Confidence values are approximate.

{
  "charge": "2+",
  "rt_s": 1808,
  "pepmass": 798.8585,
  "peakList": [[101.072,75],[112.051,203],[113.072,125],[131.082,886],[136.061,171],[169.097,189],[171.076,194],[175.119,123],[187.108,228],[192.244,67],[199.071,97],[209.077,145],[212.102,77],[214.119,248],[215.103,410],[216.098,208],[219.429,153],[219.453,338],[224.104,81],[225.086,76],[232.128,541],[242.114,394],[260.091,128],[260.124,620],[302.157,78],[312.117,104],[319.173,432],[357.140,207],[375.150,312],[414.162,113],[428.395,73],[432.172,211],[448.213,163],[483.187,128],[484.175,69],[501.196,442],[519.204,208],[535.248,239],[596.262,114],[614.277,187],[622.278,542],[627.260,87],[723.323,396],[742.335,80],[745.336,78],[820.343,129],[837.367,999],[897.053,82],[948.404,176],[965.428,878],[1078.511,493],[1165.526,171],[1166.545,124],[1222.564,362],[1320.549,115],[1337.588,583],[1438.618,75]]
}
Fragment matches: 175.119 is y1, 319.173 is y3, 448.213 is y4, 535.248 is y5, 622.278 is y6, 723.323 is y7, 837.367 is y8, 965.428 is y9, 1078.511 is y10, 1222.564 is y12, 1337.588 is y13, 260.124 is b2, 375.150 is b3, 432.172 is b4, 519.204 is b5, 820.343 is y8-NH3, 948.404 is y9-NH3, 242.114 is b2-H2O, 357.140 is b3-H2O, 414.162 is b4-H2O, 501.196 is b5-H2O, 614.277 is b6-H2O, 742.335 is b7-H2O, 131.082 is a1, 232.128 is a2, 216.098 is internal NT, 101.072 is Q immonium
Suggested sequence: [Carbamidomethyl]-TTDGSLQNTSSEGSR
Conf.: 0.65
Observed mass: 1595.702 Da

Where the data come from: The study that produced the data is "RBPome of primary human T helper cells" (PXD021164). Taxon: Homo sapiens. Sample details: material: CD4+ T helper cells (TH0 culture); treatment: UV crosslinking; extract: oligo-dT RNA interactome capture eluate, RNase treated. The proteins were cleaved with trypsin. Instrument: Q Exactive HF; fragmentation: HCD.